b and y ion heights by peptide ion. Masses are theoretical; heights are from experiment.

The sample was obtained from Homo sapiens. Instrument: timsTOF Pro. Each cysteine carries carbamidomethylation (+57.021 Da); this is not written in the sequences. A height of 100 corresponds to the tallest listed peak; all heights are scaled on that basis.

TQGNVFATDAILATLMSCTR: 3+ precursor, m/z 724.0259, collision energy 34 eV
500.246	58	b5
523.229	52	y4
647.315	60	b6
654.270	100	y5
767.354	31	y6
868.402	25	y7
934.427	51	b9
939.439	35	y8
1005.464	16	b10
1052.523	7	y9

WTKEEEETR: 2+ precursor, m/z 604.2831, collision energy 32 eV
534.252	63	y4
663.294	96	y5
792.337	81	y6
920.432	100	y7
1021.480	22	y8

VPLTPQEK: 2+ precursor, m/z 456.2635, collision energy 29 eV
276.155	37	y2
404.214	35	y3
501.267	61	y4
602.314	100	y5
715.398	65	y6
812.451	31	y7

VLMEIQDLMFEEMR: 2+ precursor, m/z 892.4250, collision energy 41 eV
473.243	66	b4
564.245	67	y4
711.313	78	y5
842.354	100	y6
1070.464	78	y8
1198.523	40	y9
1571.690	32	y12